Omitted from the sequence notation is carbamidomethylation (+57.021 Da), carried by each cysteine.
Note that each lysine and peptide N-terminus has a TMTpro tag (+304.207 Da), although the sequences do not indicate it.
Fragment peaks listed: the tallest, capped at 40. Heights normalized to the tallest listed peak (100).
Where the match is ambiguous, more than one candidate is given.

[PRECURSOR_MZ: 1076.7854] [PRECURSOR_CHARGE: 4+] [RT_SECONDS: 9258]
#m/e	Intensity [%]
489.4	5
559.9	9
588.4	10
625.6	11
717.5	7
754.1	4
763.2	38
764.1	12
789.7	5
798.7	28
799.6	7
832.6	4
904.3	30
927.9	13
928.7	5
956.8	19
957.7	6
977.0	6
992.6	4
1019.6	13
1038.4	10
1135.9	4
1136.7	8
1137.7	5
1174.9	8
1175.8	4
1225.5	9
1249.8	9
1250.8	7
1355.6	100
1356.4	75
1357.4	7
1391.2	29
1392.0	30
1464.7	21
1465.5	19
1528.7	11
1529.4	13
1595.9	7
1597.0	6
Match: AIVEDCSGIQFAPYTWSYPEIDKDFESSGLDR
Probability: 0.90
Mods: only the fixed ones
Elemental formula: C181[13C]14H289N41[15N]4O62S
Theoretical neutral mass: 4303.0917 Da
Mass error: +4.8 ppm
Intensity explained: 62%
Taxon: Homo sapiens
Neutral mass: 4303.112 Da
Order not fixed by the main ion series: A1-I2, S7-G8, P13-Y14, W16-S17, P19-R32
Fragment matches:
956.8,y14++
1038.4,y15++
1174.9,y17++
1225.5,y18++
1355.6,y20++
1391.2,y21++
927.9,y21+++
1464.7,y22++
1528.7,y23++
1019.6,y23+++
489.4,b2+
588.4,b3+
717.5,b4+
832.6,b5+
992.6,b6+
1136.7,b8+
1249.8,b9+
625.6,b9++
1595.9,b12+
798.7,b12++
763.2,b11++ or y7+
1137.7,b8+ iso1
1250.8,b9+ iso1
1597.0,b12+ iso1

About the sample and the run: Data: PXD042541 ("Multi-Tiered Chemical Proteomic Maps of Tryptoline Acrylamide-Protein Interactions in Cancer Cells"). Species: Homo sapiens. Experimental condition: strain: Ramos; material: cells. Protease for the digest: trypsin. Spectra were acquired by CID fragmentation. Fragment m/z values are accurate only to about 0.5.